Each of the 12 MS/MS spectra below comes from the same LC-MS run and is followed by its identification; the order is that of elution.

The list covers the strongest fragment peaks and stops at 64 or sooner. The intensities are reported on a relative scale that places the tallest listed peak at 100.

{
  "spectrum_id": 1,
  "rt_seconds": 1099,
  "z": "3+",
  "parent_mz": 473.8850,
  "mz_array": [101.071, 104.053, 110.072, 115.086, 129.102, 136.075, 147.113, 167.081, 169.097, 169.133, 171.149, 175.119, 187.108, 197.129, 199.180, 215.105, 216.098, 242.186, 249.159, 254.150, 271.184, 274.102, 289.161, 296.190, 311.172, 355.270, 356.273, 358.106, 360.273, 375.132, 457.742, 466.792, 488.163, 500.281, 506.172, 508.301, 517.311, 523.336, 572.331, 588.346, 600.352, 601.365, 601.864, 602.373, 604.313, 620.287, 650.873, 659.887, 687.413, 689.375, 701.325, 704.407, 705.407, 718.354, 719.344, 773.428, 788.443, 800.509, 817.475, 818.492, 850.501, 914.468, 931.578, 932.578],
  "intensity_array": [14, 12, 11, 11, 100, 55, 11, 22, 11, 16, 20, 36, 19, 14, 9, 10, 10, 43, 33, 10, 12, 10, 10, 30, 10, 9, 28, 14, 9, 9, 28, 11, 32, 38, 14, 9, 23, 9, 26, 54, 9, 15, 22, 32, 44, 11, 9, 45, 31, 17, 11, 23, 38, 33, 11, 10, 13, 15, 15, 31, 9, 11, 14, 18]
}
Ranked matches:
1) QMDMPVNPCKEK (probable, 90%)
Molecular formula: C58H98N16O19S3
Mass error: -1.7 ppm
Bonds covered: 5 of 11
Fragment matches:
101.071 a1
104.053 imm. M
129.102 y1-H2O
147.113 y1
358.106 b3-NH3
375.132 b3
457.742 y8++
488.163 b4-H2O
506.172 b4
604.313 y5
701.325 y6-NH3
718.354 y6
914.468 y8

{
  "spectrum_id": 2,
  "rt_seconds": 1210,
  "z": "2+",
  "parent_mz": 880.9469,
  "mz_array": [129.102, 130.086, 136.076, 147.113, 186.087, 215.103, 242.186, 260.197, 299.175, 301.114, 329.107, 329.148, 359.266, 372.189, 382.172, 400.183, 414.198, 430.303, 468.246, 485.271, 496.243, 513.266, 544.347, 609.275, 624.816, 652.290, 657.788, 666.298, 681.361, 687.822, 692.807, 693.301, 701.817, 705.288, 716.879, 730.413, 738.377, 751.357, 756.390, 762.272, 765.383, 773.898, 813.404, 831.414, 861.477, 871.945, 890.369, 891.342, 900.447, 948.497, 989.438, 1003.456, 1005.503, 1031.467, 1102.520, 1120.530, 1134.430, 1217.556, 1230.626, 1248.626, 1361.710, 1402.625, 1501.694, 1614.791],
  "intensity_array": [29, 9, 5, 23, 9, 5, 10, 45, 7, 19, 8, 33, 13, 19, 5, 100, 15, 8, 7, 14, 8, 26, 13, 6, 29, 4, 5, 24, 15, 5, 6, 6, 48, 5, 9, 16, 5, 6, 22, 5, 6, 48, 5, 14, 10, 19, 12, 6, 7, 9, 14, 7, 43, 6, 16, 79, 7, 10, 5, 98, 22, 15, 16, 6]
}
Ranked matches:
1) VDNAIKDGSMGENAVLK (secure, 99%)
Molecular formula: C73H125N21O27S
Mass error: +1.0 ppm
Bonds covered: 15 of 16
Fragment matches:
129.102 y1-H2O
130.086 y1-NH3
147.113 y1
186.087 int(NA)
215.103 b2
242.186 y2-H2O
260.197 y2
301.114 int(DNA)
329.148 b3
359.266 y3
372.189 a4
382.172 b4-H2O
400.183 b4
414.198 int(DNAI)
430.303 y4
485.271 a5
496.243 b5-NH3
513.266 b5
544.347 y5
609.275 b12++
624.816 y12++
657.788 b13-NH3++
666.298 b13++
681.361 y13++
692.807 b14-H2O++
693.301 b14-NH3++
701.817 b14++
716.879 y14++
730.413 y7
738.377 b7-H2O
751.357 b15++
756.390 b7
765.383 y15-NH3++
773.898 y15++
813.404 b8
831.414 y16++
871.945 parent-H2O++
900.447 b9
1005.503 y10
1102.520 y11-H2O
1120.530 y11
1217.556 b12
1230.626 y12-H2O
1248.626 y12
1361.710 y13
1402.625 b14
1501.694 b15
1614.791 b16

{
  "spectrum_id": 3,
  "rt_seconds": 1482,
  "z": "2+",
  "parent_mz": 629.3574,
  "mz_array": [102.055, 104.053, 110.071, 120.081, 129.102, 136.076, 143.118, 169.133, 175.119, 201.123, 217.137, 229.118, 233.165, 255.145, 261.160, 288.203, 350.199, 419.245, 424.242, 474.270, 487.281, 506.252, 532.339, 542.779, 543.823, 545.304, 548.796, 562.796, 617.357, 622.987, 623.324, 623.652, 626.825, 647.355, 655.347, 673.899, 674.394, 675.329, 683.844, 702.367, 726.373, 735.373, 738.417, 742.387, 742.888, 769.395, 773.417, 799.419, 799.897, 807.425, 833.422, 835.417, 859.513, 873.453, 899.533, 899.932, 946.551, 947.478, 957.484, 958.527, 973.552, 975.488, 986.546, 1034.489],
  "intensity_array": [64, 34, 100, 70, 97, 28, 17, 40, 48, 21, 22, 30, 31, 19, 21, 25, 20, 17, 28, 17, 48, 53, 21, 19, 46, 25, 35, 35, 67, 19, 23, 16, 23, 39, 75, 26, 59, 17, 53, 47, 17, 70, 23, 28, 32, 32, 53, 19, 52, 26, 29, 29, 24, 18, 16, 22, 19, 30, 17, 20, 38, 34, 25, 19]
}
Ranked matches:
1) AVRDNVFAIPR (probable, 90%)
Molecular formula: C56H92N18O15
Mass error: +1.0 ppm
Bonds covered: 4 of 10
Fragment matches:
120.081 imm. F
143.118 a2
175.119 y1
255.145 y2-NH3
655.347 b6
873.453 b8
986.546 b9
Probable co-eluting peptide: VRTTTNHSGGIQGGISNGEDILMR (4+, m/z 629.07): y3 419.245, y5 647.355, y7 833.422, y9 1034.489

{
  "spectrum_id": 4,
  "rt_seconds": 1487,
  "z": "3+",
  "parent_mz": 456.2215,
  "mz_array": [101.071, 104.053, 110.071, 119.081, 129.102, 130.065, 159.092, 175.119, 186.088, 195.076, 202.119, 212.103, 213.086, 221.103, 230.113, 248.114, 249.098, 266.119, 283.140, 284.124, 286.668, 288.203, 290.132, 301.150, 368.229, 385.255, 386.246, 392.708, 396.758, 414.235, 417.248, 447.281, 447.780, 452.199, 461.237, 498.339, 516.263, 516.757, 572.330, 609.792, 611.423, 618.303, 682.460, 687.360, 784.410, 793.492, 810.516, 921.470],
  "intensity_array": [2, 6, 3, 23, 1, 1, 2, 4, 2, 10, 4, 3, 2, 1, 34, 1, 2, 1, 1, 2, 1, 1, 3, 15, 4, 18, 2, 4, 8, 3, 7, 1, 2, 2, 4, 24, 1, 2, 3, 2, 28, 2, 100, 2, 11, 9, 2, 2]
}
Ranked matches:
1) MWQHPDFHIR (probable, 90%)
Molecular formula: C63H87N19O14S
Mass error: +1.9 ppm
Bonds covered: 7 of 9
Fragment matches:
101.071 imm. Q
104.053 imm. M
110.071 imm. H
159.092 imm. W
175.119 y1
286.668 y4++
288.203 y2
290.132 a2
392.708 y6++
461.237 y7++
516.263 y8-H2O++
516.757 y8-NH3++
572.330 y4
609.792 y9-NH3++
618.303 y9++
687.360 y5
784.410 y6
921.470 y7
Probable co-eluting peptide: TQAILPLR (2+, m/z 456.29): b2 230.113, b3 301.150, y3 385.255, b4 414.235, y4 498.339, y5 611.423, y6 682.460, y7 810.516

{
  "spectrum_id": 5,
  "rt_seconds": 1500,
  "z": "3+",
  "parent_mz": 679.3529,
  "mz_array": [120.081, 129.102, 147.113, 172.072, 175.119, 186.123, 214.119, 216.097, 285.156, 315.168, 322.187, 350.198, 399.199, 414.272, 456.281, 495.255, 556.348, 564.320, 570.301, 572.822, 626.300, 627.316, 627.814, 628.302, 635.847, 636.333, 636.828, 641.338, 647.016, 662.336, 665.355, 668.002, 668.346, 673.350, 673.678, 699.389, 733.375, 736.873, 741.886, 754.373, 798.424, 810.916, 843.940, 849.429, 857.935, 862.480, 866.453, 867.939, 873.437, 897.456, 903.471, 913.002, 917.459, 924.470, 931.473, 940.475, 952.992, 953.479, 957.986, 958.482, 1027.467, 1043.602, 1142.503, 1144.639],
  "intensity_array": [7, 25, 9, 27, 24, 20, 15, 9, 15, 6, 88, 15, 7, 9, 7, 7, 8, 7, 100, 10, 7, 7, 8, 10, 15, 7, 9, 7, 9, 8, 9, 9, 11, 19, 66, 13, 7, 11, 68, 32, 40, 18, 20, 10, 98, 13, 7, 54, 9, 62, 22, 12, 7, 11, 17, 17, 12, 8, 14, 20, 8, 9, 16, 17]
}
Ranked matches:
1) NGLNINRDQQYRIEFR (secure, 99%)
Molecular formula: C87H138N30O27
Mass error: +1.0 ppm
Bonds covered: 9 of 15
Fragment matches:
120.081 imm. F
172.072 b2
175.119 y1
285.156 b3
322.187 y2
399.199 b4
495.255 b5-NH3
564.320 y4
570.301 y8++
627.814 y9++
641.338 y15+++
673.350 parent-H2O+++
673.678 parent-NH3+++
736.873 b12++
754.373 y11-NH3++
810.916 y12-NH3++
849.429 b14-NH3++
857.935 b14++
866.453 y6-NH3
867.939 y13-NH3++
897.456 b8
931.473 b15++
952.992 y15-NH3++

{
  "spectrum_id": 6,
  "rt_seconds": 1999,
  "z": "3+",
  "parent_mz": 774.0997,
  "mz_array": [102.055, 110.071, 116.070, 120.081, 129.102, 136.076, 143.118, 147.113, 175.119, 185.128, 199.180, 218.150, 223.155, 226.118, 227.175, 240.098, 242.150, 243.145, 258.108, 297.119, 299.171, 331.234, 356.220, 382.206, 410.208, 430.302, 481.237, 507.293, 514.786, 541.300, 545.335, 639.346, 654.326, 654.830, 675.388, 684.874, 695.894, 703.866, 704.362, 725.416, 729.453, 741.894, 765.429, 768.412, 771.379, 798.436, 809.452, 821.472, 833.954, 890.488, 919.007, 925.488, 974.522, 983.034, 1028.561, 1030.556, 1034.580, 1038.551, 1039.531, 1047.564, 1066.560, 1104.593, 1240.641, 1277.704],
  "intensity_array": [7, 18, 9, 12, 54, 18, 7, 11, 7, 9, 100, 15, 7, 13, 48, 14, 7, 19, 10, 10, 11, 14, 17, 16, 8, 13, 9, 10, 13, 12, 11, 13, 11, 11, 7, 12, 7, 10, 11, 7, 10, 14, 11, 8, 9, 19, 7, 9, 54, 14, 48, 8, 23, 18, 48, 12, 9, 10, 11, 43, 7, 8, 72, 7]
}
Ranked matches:
1) LIEQGIALNKPDPSDAIDVLAK (secure, 99%)
Molecular formula: C103H174N26O34
Mass error: +3.7 ppm
Bonds covered: 16 of 21
Fragment matches:
102.055 imm. E
129.102 y1-H2O
147.113 y1
185.128 int(IA)
199.180 a2
218.150 y2
227.175 b2
240.098 int(EQ-H2O)
242.150 int(GIA)
243.145 int(NK)
258.108 int(EQ)
299.171 int(QGI)
331.234 y3
356.220 b3
430.302 y4
514.786 y10++
541.300 b5
545.335 y5
684.874 y13++
725.416 b7
729.453 y7
741.894 y14++
798.436 y15++
821.472 b8-NH3
833.954 y16++
890.488 y17++
919.007 y18++
974.522 y19-NH3++
983.034 y19++
1028.561 y10
1038.551 y20-H2O++
1047.564 y20++
1240.641 y12

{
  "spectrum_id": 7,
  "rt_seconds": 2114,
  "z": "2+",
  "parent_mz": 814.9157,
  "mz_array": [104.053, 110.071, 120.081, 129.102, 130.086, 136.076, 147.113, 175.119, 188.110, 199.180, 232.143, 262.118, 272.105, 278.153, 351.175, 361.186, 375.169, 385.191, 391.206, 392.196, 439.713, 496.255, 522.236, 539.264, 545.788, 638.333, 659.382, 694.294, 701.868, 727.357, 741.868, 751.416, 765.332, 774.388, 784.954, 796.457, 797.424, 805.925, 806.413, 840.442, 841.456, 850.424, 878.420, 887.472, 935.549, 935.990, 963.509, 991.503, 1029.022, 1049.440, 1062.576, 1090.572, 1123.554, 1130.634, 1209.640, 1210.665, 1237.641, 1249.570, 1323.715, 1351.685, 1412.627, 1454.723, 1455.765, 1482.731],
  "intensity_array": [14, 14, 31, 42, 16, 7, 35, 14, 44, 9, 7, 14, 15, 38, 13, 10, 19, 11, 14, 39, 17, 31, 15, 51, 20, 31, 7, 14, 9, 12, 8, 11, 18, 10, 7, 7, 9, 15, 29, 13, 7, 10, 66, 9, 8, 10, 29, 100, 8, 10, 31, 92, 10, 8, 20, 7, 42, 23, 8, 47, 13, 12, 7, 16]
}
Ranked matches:
1) MRNYEALIVFNMK (secure, 99%)
Molecular formula: C73H117N19O19S2
Mass error: -2.8 ppm
Bonds covered: 8 of 12
Fragment matches:
104.053 imm. M
120.081 imm. F
129.102 y1-H2O
130.086 y1-NH3
136.076 imm. Y
147.113 y1
262.118 int(FN)
278.153 y2
361.186 int(VFN)
375.169 y3-NH3
392.196 y3
439.713 b7++
496.255 b8++
522.236 y4-NH3
539.264 y4
545.788 b9++
638.333 y5
694.294 b5
741.868 b12++
751.416 y6
765.332 b6
850.424 a7
878.420 b7
963.509 a8
991.503 b8
1062.576 a9
1090.572 b9
1209.640 y10-H2O
1237.641 b10
1351.685 b11
1454.723 a12
1482.731 b12

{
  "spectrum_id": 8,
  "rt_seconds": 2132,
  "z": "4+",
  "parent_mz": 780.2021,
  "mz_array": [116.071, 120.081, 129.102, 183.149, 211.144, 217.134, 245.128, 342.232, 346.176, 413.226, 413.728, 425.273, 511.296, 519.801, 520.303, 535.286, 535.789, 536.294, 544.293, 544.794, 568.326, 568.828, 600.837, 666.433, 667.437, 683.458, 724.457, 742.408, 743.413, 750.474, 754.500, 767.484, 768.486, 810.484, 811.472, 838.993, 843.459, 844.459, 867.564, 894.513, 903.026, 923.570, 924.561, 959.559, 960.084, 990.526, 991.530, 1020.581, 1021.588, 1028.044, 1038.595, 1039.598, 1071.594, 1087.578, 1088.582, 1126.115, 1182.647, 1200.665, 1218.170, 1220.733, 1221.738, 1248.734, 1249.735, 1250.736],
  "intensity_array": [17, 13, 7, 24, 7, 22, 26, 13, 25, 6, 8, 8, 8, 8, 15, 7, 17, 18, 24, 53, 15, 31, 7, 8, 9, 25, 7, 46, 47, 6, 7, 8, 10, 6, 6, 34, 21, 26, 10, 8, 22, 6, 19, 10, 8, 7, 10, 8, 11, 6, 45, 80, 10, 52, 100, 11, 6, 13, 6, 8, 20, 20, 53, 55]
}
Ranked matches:
1) ELLRTPTLFELQGGDERVPVIAPAVIRK (probable, 90%)
Molecular formula: C141H237N39O40
Mass error: +2.7 ppm
Bonds covered: 11 of 27
Fragment matches:
120.081 imm. F
129.102 y1-H2O
342.232 y6++
600.837 b10++
666.433 y6-NH3
683.458 y6
724.457 y13++
754.500 y7
810.484 y15++
811.472 b7
838.993 y16++
867.564 y8
894.513 y17-NH3++
903.026 y17++
924.561 b8
959.559 y18++
1028.044 b18++
1126.115 b20++
1182.647 b21++
1200.665 b10
1218.170 b22++
Probable co-eluting peptide: LRPVTVTVGDPIPFTPAELNAK (3+, m/z 779.11): y7 742.408, y8 843.459, b9 923.570, y9 990.526, b10 1038.595, y10 1087.578, b12 1248.734

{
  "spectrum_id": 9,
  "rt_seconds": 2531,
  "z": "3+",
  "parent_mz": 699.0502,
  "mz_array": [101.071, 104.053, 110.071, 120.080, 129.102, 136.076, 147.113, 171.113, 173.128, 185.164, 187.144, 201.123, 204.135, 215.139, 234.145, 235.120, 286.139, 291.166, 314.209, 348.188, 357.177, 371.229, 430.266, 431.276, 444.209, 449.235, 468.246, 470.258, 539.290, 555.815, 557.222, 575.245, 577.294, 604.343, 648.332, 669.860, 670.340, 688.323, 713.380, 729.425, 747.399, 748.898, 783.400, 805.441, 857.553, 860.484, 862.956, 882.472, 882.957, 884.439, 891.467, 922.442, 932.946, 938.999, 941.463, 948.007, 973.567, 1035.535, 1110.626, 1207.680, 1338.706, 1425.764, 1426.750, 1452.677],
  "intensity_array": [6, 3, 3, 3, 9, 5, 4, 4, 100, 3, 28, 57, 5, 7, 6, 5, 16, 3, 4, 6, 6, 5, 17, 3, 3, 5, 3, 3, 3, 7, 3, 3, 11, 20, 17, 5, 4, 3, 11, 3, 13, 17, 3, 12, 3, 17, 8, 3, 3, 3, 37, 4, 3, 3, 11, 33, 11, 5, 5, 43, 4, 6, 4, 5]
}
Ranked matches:
1) TVIGDLASMPHLLVAGATGSGK (probable, 90%)
Molecular formula: C91H155N25O29S
Mass error: +6.9 ppm
Bonds covered: 19 of 21
Fragment matches:
104.053 imm. M
110.071 imm. H
129.102 y1-H2O
147.113 y1
171.113 int(IG)
173.128 a2
201.123 b2
204.135 y2
235.120 int(PH)
286.139 int(IGD)
291.166 y3
314.209 b3
348.188 y4
357.177 int(GDLA)
371.229 b4
449.235 y5
468.246 b5-H2O
555.815 y12++
577.294 y7
604.343 y13++
648.332 y8
669.860 y14++
713.380 y15++
747.399 y9
748.898 y16++
805.441 y17++
860.484 y10
862.956 y18++
882.957 y19-NH3++
891.467 y19++
938.999 y20-H2O++
948.007 y20++
973.567 y11
1110.626 y12
1207.680 y13
1425.764 y15

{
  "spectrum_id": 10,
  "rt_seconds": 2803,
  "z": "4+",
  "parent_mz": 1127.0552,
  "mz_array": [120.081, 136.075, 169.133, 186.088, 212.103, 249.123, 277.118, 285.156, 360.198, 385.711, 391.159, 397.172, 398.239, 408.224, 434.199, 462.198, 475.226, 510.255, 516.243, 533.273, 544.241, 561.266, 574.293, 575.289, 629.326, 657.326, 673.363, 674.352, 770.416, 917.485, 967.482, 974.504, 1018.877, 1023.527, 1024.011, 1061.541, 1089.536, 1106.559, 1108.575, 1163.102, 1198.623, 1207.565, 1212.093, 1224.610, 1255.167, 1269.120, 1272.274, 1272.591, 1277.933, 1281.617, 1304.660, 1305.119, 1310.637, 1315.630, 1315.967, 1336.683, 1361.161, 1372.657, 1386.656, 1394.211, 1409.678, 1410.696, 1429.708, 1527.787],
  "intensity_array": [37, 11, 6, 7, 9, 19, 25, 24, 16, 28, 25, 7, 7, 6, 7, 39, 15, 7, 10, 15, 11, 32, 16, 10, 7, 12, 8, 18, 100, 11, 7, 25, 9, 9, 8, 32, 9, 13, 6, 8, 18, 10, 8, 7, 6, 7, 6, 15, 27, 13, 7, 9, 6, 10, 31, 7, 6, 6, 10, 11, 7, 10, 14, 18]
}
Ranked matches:
1) FENAVIPNPVTVNKDMTLEEVHQIMMDQGYSGFPVVDANR (probable, 90%)
Molecular formula: C197H306N52O63S3
Mass error: +9.2 ppm
Bonds covered: 16 of 39
Fragment matches:
120.081 imm. F
136.075 imm. Y
186.088 int(NA)
212.103 int(PN)
249.123 a2
277.118 b2
285.156 int(NAV)
360.198 y3
385.711 y7++
391.159 b3
398.239 int(NAVI)
408.224 int(PNPV)
434.199 a4
462.198 b4
475.226 y4
533.273 a5
544.241 b5-NH3
561.266 b5
574.293 y5
657.326 b6-NH3
673.363 y6
674.352 b6
770.416 y7
917.485 y8
974.504 y9
1061.541 y10
1224.610 y11
1277.933 y34+++
1281.617 y12
1315.630 y35+++
1315.967 y35+++ 13C
1409.678 y13

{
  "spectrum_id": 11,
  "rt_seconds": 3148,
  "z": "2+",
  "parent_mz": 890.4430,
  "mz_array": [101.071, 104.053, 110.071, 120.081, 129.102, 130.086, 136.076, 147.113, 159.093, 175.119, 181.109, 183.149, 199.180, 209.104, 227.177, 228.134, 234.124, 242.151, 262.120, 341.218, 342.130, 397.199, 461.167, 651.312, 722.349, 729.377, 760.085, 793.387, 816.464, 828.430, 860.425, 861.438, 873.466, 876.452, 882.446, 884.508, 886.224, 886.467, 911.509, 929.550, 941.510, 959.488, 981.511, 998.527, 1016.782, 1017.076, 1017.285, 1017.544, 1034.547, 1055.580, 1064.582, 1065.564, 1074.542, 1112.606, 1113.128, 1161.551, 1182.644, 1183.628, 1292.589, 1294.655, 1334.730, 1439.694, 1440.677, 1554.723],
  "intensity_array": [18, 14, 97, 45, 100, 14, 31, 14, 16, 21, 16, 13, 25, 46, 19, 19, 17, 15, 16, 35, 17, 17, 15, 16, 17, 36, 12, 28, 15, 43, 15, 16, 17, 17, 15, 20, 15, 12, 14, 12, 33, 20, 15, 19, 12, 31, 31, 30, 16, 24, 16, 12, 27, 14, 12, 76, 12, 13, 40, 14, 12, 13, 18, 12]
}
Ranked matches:
1) ILNFMSDVEQELWR (secure, 99%)
Molecular formula: C80H122N20O24S
Mass error: +3.0 ppm
Bonds covered: 8 of 13
Fragment matches:
101.071 imm. Q
104.053 imm. M
120.081 imm. F
159.093 imm. W
175.119 y1
199.180 a2
227.177 b2
341.218 b3
860.425 y6
959.488 y7
1074.542 y8
1161.551 y9
1292.589 y10

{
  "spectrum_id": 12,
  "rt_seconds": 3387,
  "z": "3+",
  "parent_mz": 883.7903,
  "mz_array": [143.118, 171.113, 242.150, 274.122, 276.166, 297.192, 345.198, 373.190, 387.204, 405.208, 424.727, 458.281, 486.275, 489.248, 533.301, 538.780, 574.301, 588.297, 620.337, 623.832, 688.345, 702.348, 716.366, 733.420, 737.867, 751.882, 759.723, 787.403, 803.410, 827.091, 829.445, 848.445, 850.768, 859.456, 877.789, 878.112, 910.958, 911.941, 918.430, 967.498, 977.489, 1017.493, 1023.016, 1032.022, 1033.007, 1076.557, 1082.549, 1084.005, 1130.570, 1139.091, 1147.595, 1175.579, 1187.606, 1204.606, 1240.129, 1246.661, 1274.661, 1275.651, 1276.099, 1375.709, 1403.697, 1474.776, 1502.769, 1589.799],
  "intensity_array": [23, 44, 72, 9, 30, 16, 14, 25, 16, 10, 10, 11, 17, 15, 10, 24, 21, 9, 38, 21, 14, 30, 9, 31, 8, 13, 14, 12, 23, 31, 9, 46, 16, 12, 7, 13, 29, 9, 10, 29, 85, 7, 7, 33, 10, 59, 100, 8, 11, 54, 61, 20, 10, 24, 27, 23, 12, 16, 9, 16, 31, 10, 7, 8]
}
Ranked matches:
1) VAAMLTELCKDVEVAVEDISKETR (secure, 99%)
Molecular formula: C112H193N29O40S2
Mass error: +3.4 ppm
Bonds covered: 22 of 23
Fragment matches:
143.118 a2
171.113 b2
242.150 b3
274.122 int(AAM)
276.166 y2
345.198 a4
373.190 b4
387.204 int(AAML)
405.208 y3
424.727 y7++
458.281 a5
486.275 b5
489.248 y8++
533.301 y4
538.780 y9++
574.301 y10++
588.297 b11++
620.337 y5
623.832 y11++
702.348 b13++
716.366 b7
733.420 y6
751.882 b14++
787.403 b15++
803.410 y21+++
827.091 y22+++
829.445 b8
848.445 y7
850.768 y23+++
859.456 y15++
877.789 parent-H2O+++
878.112 parent-NH3+++
910.958 y16++
967.498 y17++
977.489 y8
1023.016 y18-H2O++
1032.022 y18++
1076.557 y9
1082.549 y19++
1130.570 y10-NH3
1139.091 y20++
1147.595 y10
1175.579 b11
1187.606 b22++
1204.606 y21++
1240.129 y22++
1246.661 y11
1275.651 y23++
1375.709 y12
1403.697 b13
1474.776 y13
1502.769 b14
1589.799 y14

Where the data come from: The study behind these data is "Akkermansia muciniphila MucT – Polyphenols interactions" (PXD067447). The biological material was derived from Akkermansia muciniphila ATCC BAA-835. Recorded for this sample: strain: MucT (ATCC BAA-835); material: cells; medium: basal medium; treatment: vehicle control; time: 12 h. The proteins underwent trypsin digestion. How were the spectra acquired? On Orbitrap Exploris 480, using HCD.